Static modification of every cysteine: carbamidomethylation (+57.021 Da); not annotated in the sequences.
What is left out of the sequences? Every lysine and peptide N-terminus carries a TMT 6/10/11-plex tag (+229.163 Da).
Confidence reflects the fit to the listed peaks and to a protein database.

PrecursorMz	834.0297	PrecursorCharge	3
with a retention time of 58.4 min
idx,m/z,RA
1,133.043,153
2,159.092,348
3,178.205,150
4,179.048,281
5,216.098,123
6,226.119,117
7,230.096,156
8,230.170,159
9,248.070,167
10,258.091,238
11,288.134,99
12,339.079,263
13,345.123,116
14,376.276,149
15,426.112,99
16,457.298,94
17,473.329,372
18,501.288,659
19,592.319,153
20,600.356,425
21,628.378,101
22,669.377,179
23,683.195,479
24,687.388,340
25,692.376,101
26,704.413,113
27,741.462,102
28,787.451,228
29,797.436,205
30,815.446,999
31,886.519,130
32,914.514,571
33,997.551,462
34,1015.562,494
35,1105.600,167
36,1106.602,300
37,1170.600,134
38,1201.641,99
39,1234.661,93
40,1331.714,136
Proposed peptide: GVDVSQVTWQSQGDTPCSCC
Confidence: near certain, 99%
Mods: only the fixed ones | Calculated monoisotopic mass: 2499.0667 Da | Mass error: +0.2 ppm | Explained intensity: 77% | Bond coverage: 11 of 19 | Protein match: Ketohexokinase (Khk, P97328) | Protein positions: 80-99 | Organism: Mus musculus | Neutral mass: 2499.067 Da | Peptide ends: one end was not made by the enzyme | Order not shown by the fragments: G1-D3, Q10-T15, P16-C17
Peak annotations: {"imm. C(cam)": 133.043, "imm. W": 159.092, "y1": 179.048, "int SQ": 216.098, "int PC-CO": 230.096, "intact tag": 230.170, "int CS": 248.070, "int PC": 258.091, "int TW": 288.134, "y2": 339.079, "int PCS": 345.123, "y3": 426.112, "b3": 501.288, "b4": 600.356, "b5-H2O": 669.377, "y5": 683.195, "b5": 687.388, "a6": 787.451, "b6-H2O": 797.436, "b6": 815.446, "a7": 886.519, "b7": 914.514, "b8-H2O": 997.551, "b8": 1015.562, "b9": 1201.641}

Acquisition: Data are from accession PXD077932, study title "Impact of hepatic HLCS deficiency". Sample origin: Mus musculus. Experimental condition: run type: fraction series; material: liver; genotype: Hlcs floxed; time: 24 h fasted; tmt mix: eGFP-injected control and iCre-injected Hlcs liver knockout; fraction: 15. Peptides were produced with trypsin as the protease. Instrument: Orbitrap Fusion Lumos; fragmentation: HCD.